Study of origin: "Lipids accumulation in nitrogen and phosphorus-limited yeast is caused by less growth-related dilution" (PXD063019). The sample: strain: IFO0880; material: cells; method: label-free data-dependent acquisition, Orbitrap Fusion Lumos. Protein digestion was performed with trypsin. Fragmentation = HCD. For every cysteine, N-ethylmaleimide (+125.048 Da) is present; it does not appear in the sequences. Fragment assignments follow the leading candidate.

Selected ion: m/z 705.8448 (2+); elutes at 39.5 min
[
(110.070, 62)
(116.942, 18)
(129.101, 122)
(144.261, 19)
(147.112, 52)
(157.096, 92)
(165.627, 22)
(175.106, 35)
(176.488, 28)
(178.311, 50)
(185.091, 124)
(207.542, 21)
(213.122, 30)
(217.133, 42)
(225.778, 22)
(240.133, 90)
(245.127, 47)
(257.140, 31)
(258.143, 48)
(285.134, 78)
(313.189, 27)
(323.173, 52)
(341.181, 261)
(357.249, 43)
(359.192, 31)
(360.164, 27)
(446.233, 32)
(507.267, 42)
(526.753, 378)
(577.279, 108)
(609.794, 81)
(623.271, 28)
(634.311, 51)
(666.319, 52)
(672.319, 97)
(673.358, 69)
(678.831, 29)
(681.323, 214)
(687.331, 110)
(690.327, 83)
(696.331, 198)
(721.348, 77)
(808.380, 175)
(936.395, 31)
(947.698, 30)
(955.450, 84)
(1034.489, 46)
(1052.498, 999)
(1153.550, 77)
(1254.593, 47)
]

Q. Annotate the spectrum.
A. 147.112 -> y1; 446.233 -> y6; 634.311 -> y8; 721.348 -> y9; 808.380 -> y10; 955.450 -> y11; 1052.498 -> y12; 526.753 -> y12^2; 1153.550 -> y13; 577.279 -> y13^2; 1254.593 -> y14; 157.096 -> b2; 258.143 -> b3; 359.192 -> b4; 1034.489 -> y12-H2O; 240.133 -> b3-H2O; 341.181 -> b4-H2O; 129.101 -> a2; 217.133 -> internal PF-CO; 245.127 -> internal PF

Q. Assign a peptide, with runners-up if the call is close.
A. GVTTPFSSSTGGAGGK
Match confidence: secure